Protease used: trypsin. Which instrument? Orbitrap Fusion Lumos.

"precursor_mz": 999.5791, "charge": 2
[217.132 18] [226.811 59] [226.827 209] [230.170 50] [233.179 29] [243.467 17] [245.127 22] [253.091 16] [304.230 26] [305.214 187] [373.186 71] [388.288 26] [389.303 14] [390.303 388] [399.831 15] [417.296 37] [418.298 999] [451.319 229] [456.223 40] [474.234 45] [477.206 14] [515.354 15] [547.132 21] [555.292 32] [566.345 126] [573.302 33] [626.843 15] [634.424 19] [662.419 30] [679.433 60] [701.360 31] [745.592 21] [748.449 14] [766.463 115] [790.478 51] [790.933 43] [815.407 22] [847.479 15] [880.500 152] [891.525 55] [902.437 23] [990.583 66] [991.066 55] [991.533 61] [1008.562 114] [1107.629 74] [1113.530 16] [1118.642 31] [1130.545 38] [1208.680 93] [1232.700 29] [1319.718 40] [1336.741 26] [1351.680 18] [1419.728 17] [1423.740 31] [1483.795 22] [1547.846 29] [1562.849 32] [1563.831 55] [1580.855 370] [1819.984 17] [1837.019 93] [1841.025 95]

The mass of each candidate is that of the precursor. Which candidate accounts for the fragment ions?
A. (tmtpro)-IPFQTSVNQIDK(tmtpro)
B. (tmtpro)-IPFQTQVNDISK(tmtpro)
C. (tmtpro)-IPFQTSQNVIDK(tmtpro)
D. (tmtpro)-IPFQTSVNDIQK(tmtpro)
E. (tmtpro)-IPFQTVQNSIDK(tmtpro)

Candidate E, (tmtpro)-IPFQTVQNSIDK(tmtpro). Match counts for b and y ions: 16 for A, 17 for B, 16 for C, 13 for D and 22 for E.

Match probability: 99%
Peak assignments:
451.319 y1
566.345 y2
679.433 y3
766.463 y4
880.500 y5
1008.562 y6
1107.629 y7
1208.680 y8
1336.741 y9
1483.795 y10
1580.855 y11
790.933 y11++
418.298 b1
515.354 b2
662.419 b3
790.478 b4
891.525 b5
990.583 b6
1118.642 b7
1232.700 b8
1319.718 b9
1547.846 b11
748.449 y4-H2O
991.533 y6-NH3
1562.849 y11-H2O
1563.831 y11-NH3
390.303 a1
634.424 a3
991.066 prec-NH3++
217.132 int PF-CO
245.127 int PF
373.186 int PFQ
474.234 int PFQT
573.302 int PFQTV
701.360 int PFQTVQ
305.214 tag ion